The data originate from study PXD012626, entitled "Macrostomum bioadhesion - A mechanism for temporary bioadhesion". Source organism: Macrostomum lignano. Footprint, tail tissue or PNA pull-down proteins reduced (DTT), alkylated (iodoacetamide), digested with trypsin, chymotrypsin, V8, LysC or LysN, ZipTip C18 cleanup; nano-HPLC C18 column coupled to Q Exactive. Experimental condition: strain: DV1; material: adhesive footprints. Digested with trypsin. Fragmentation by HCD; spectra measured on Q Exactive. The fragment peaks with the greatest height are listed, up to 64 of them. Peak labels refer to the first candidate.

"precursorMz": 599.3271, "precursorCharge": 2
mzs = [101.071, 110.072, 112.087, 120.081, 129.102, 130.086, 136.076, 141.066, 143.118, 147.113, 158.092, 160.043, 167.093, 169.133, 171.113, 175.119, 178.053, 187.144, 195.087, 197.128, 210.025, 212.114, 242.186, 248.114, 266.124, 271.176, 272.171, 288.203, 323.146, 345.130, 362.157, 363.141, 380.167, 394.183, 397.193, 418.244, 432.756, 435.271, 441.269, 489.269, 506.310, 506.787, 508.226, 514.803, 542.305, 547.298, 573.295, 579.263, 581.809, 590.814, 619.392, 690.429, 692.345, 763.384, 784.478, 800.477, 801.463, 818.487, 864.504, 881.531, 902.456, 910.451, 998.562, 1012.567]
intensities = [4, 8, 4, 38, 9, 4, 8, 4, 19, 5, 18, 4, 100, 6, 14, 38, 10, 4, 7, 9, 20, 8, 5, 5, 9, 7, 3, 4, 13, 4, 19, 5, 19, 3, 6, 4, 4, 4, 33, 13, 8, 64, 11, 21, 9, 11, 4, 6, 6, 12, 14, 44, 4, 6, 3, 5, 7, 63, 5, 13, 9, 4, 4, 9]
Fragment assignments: 175.119: y1 | 288.203: y2 | 435.271: y3 | 506.310: y4 | 619.392: y5 | 690.429: y6 | 818.487: y7 | 1012.567: y8 | 506.787: y8++ | 542.305: y9++ | 380.167: b3 | 508.226: b4 | 579.263: b5 | 692.345: b6 | 763.384: b7 | 910.451: b8 | 271.176: y2-NH3 | 418.244: y3-NH3 | 801.463: y7-NH3 | 362.157: b3-H2O | 363.141: b3-NH3 | 158.092: a2 | 590.814: parent-NH3++ | 266.124: int AH(+57.02) | 323.146: int H(+57.02)Q | 394.183: int AH(+57.02)Q | 101.071: imm Q | 110.072: imm H | 112.087: imm R-NH3 | 120.081: imm F
Top candidate: NAH(+57.02)QALAFLR
ID confidence: very likely
Runners-up: none in contention
Modified residues: carbamidomethylation on H3
Precursor mass error: -1.5 ppm
Matched intensity: 54%
Bond coverage: 9 of 9
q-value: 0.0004
Observed mass: 1196.640 Da
Order not fixed by the main ion series: none